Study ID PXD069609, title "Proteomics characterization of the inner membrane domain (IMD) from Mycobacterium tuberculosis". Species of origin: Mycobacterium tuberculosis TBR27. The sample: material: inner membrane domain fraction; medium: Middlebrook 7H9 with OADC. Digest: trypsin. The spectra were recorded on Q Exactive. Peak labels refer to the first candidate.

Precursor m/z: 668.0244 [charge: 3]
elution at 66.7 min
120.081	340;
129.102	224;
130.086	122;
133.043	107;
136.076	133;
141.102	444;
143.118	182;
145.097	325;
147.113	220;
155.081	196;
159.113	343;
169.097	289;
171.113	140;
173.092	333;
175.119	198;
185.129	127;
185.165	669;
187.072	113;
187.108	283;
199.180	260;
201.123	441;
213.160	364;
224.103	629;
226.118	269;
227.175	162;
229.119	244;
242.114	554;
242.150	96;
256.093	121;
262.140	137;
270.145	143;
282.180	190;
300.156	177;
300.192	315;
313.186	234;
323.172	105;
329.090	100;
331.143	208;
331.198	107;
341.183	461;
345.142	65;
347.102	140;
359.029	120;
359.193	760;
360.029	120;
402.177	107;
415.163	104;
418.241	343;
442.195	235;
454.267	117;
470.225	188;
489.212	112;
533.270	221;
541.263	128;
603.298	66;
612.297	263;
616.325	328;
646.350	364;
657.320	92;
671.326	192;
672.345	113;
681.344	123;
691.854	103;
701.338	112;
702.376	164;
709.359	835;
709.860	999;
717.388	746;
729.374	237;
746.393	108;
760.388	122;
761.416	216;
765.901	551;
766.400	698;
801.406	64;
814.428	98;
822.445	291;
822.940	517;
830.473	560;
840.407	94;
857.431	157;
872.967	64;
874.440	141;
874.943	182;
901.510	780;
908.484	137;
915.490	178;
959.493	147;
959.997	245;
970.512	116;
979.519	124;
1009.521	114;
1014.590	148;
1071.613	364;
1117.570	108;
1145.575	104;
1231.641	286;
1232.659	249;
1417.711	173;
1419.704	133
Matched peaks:
147.113  y1
262.140  y2
418.241  y3
533.270  y4
646.350  y5
717.388  y6
830.473  y7
901.510  y8
1014.590  y9
1071.613  y10
1231.641  y11
616.325  y11++
1417.711  y13
709.359  y13++
765.901  y14++
822.445  y15++
915.490  y17++
173.092  b2
359.193  b4
129.102  y1-H2O
130.086  y1-NH3
155.081  b2-H2O
242.114  b3-H2O
341.183  b4-H2O
454.267  b5-H2O
145.097  a2
331.198  a4
242.150  internal GLA
282.180  internal SVL-H2O
300.156  internal LGE
300.192  internal SVL
329.090  internal GEC[+57.0215]-H2O
331.143  internal C[+57.0215]GL
347.102  internal GEC[+57.0215]
402.177  internal C[+57.0215]GLA
133.043  imm(C(cam))
709.860  y13++ isotope
766.400  y14++ isotope
822.940  y15++ isotope
1232.659  y11 isotope
Top hit: ATSVLLGEC[+57.0215]GLALALDRDK
Reliability: very strong, 99%
Modified residues: carbamidomethylation on C9 | Molecular formula: C85H148N24O29S | Theoretical neutral mass: 2001.0565 Da | Error: -2.5 ppm | Bonds covered: 15 of 18 | Source protein: Putative trans-acting enoyl reductase Rv2449c (Rv2449c, O53176) | Taxon: Mycobacterium tuberculosis | Measured neutral mass: 2001.051 Da